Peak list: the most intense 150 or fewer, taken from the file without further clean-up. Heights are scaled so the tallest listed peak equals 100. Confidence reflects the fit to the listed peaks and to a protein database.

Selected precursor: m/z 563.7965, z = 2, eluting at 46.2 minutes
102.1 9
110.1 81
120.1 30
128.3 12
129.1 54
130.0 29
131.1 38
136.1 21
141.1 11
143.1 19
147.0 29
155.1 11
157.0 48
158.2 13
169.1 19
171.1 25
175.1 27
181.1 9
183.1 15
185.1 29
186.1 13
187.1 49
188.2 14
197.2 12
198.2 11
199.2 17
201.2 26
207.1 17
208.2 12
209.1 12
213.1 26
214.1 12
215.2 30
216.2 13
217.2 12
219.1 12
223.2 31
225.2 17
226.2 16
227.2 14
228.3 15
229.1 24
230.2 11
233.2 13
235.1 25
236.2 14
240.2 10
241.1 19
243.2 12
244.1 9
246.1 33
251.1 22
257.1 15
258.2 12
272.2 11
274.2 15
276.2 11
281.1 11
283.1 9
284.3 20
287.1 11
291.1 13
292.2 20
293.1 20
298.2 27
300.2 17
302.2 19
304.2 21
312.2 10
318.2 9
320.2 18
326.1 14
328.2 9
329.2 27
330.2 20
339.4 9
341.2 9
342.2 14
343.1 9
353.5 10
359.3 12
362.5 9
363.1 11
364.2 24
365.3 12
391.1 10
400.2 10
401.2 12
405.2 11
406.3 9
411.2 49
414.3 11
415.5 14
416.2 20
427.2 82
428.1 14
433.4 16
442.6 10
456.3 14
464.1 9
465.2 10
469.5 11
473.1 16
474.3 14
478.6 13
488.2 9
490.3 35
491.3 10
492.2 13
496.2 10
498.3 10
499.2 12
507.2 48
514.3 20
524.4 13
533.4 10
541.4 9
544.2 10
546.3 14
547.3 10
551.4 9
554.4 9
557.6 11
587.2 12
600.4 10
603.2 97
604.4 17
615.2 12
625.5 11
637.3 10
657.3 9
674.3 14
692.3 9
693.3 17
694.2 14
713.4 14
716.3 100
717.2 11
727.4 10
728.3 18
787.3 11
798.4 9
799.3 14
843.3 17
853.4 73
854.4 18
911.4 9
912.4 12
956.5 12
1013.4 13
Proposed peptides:
1. LC[Carbamidomethyl]HILWRE (0.99)
PTMs: carbamidomethylation on C2 | Elemental formula: C51H79N15O12S | Monoisotopic mass: 1125.5753 Da | Explained intensity: 26% | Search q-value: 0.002 | Precursor neutral mass: 1125.578 Da | Stretches of unproven order: R7-E8
Peak labels:
ion	m/z
y5	716.3
y4	603.2
y6(2+)	427.2
imm(H)	110.1
y6	853.4
b3	411.2
y7(2+)	507.2
y3	490.3
a2	246.1
y2	304.2
y6 13C	854.4
y4 13C	604.4
y7	1013.4
y5 13C	717.2
y2-NH3	287.1
b5	637.3
y3 13C	491.3

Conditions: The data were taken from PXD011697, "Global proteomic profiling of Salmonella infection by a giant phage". Material from Salmonella phage SPN3US was analysed. The digest was prepared with trypsin. Data acquired on Orbitrap Fusion Lumos. Fragment tolerance: 0.5 m/z.